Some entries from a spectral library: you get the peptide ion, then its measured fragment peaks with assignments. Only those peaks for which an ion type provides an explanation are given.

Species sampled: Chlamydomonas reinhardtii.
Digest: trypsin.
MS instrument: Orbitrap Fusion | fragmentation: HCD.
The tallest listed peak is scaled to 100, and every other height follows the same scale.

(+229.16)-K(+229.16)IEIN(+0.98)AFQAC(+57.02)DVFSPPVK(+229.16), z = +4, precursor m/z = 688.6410
120.081;27.53 (immonium F),
133.043;4.39 (immonium C(cam)),
157.097;4.43 (int SP-CO),
185.092;5.44 (int SP),
230.171;9.36 (whole tag),
276.064;8.42 (int C(+57.02)D),
286.702;18.57 (y3^2),
335.229;52.95 (y4^2),
347.103;5.20 (int AC(+57.02)D),
376.276;32.58 (y1),
475.344;9.65 (y2),
529.338;17.37 (b5^2),
564.856;32.24 (b6^2),
572.398;50.56 (y3),
638.391;26.30 (b7^2),
669.452;71.27 (y4),
702.419;67.79 (b8^2),
737.939;45.29 (b9^2),
756.482;25.83 (y5),
817.956;7.20 (b10^2),
866.958;5.85 (b11-NH3^2),
875.468;100.00 (b11^2),
903.550;16.36 (y6),
925.001;17.42 (b12^2),
1057.673;6.64 (b5),
1128.701;5.01 (b6),
1275.782;6.66 (b7)
Conf.: fairly high

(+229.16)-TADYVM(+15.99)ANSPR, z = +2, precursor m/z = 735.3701
230.171;3.34 (whole tag),
255.145;3.70 (y2-NH3),
272.172;2.12 (y2),
303.223;1.15 (a1),
331.218;2.52 (b1),
342.178;1.53 (y3-NH3),
402.255;1.34 (b2),
517.283;9.64 (b3),
544.283;1.32 (y5),
627.321;1.39 (y6-CH4SO),
652.351;2.72 (a4),
680.347;4.00 (b4),
703.368;100.00 (parent-CH4SO^2),
726.861;1.50 (parent-NH3^2),
751.420;6.81 (a5),
779.415;4.93 (b5),
862.452;2.07 (b6-CH4SO),
889.455;7.62 (y8-CH4SO),
933.493;1.39 (b7-CH4SO),
953.454;1.65 (y8),
1004.483;1.47 (y9-CH4SO),
1047.531;1.27 (b8-CH4SO),
1075.520;2.68 (y10-CH4SO),
1134.560;1.27 (b9-CH4SO)
Conf.: high

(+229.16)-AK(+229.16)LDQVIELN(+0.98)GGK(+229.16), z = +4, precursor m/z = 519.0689
102.055;3.77 (immonium E),
145.060;2.15 (int N(+0.98)G-CO),
173.055;2.97 (int N(+0.98)G),
215.139;3.66 (int IE-CO),
217.152;1.89 (y2^2),
229.119;1.72 (int LD),
230.169;4.90 (whole tag),
243.134;3.26 (int IE),
303.176;5.46 (y4^2),
329.736;1.42 (b2^2),
359.720;4.29 (y5^2),
376.276;11.06 (y1),
386.277;3.27 (b3^2),
433.297;20.17 (y2),
443.792;29.93 (b4^2),
490.319;24.44 (y3),
507.822;68.36 (b5^2),
557.356;100.00 (b6^2),
587.335;8.65 (y4-H2O),
588.324;4.97 (y4-NH3),
605.346;68.12 (y4),
613.898;40.48 (b7^2),
678.419;71.34 (b8^2),
718.430;14.47 (y5),
734.961;3.88 (b9^2),
829.467;7.98 (y6-H2O),
847.472;8.26 (y6),
1014.633;1.63 (b5)
Conf.: high